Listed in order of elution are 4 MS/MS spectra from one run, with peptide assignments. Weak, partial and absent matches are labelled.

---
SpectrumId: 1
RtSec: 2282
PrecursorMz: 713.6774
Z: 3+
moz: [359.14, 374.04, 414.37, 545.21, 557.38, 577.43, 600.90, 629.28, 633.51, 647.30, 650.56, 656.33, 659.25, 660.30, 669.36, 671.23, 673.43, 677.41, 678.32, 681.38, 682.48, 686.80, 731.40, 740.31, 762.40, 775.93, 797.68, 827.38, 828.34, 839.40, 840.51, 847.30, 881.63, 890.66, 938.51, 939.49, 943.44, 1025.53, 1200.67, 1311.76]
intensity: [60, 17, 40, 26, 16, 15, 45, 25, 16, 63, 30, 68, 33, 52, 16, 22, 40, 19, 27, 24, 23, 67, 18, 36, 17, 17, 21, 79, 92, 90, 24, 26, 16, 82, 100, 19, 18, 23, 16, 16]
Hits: {"VRASYYVVSGNDPAN[+0.9840]GEPSR": "95%"}
Molecular formula: C91H139N27O33; Precursor mass error: +3.5 ppm; Residues whose order the peaks leave open: V1-V7, G10-N11, P13-A14, G16-E17, P18-R20
Ions assigned: 359.14 y3; 545.21 y5; 647.30 b12-H2O++; 650.56 y13++; 656.33 b12++; 660.30 y6; 731.40 y7 or b14-H2O++; 740.31 b6 or b14++; 797.68 b15++; 828.34 y8; 839.40 b7; 840.51 b7 isotope; 890.66 b17++; 938.51 b8; 943.44 y9; 1025.53 b9

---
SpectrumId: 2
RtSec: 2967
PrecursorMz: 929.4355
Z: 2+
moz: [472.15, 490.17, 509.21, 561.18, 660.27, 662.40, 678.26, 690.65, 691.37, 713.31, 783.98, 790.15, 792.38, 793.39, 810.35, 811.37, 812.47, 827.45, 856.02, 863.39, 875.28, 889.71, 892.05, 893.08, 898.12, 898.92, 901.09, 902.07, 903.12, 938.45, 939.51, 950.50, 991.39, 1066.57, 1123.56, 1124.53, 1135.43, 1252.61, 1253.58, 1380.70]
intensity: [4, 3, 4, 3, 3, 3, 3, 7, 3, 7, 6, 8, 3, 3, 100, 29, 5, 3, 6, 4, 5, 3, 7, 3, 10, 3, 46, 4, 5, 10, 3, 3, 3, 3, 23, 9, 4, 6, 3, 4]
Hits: {"[+57.0215]-FSWGAEGQKPGFGYGGR": "70%"}
Ions assigned: 509.21 y5; 662.40 y13++; 713.31 y7; 783.98 y15++; 810.35 y8; 811.37 y8 isotope; 827.45 y16++; 938.45 y9; 939.51 y9 isotope; 1066.57 y10; 1123.56 y11; 1124.53 y11 isotope; 1252.61 y12; 1253.58 y12 isotope; 1380.70 y14

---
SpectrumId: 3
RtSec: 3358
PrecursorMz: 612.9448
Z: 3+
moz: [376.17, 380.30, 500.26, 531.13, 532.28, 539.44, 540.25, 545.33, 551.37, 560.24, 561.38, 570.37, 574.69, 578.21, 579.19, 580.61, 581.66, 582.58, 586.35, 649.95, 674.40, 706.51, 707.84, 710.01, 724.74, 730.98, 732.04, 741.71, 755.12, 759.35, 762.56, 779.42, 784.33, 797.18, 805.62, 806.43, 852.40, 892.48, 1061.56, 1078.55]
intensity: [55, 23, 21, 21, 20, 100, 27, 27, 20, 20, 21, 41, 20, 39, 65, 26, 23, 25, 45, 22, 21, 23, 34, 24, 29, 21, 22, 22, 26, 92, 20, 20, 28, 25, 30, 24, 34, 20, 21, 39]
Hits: {"LISWYDNE[+57.0215]YGYSNR": "55%", "LISWYD[+57.0215]NEYGYSNR": "25%", "[+57.0215]-LISWYDNEYGYSNR": "5%"}
The fragments leave the site open.
Ions assigned for the first candidate: 376.17 y3; 380.30 y6++; 500.26 b4; 539.44 y4; 540.25 y4 isotope; 649.95 b10++; 759.35 y6; 762.56 y11++; 805.62 y12++; 892.48 b7; 1078.55 b8

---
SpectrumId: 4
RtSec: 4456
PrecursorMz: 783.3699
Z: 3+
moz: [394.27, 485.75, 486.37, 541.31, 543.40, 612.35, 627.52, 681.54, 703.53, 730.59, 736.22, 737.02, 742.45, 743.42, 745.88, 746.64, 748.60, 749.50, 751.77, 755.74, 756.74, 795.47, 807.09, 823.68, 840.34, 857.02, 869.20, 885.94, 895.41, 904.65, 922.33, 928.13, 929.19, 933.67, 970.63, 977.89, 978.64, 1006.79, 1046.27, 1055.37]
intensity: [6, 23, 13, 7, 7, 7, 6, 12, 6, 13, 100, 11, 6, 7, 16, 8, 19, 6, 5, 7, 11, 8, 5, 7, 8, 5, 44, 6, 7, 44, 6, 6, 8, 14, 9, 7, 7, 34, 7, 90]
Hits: {"[+27.9949]-NPPGFAFVEFEDPRDAADAVR": "85%"}
Molecular formula: C105H150N28O34; Precursor mass error: +0.4 ppm; Residues whose order the peaks leave open: F10-E11, P13-R21
Ions assigned: 394.27 b4; 485.75 y9++; 541.31 b5; 543.40 y10++; 612.35 b6; 681.54 y12++; 736.22 y20+++; 745.88 y13++; 795.47 y14++; 840.34 b8-H2O; 869.20 y15++; 904.65 y16++; 970.63 y9; 977.89 y17++; 1006.79 y18++; 1055.37 y19++

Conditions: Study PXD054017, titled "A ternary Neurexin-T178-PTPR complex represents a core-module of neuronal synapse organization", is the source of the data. Species listed for the study: Mus musculus and Rattus norvegicus. Brain or neuron membrane fractions solubilized in CL-91, affinity-purified, run briefly on SDS-PAGE, lanes cut in two sections, in-gel trypsin digest; nanoLC C18, acetic acid/acetonitrile gradient, Orbitrap Elite (CID top10) or Q Exactive HF-X (HCD top25), positive mode. The sample: material: brain membrane fraction; treatment: affinity purification with anti-GBRG2; method: Orbitrap Elite, CID top10. The proteins were cleaved with trypsin. Ion dissociation was performed by CID. Fragment m/z values are accurate only to about 0.5.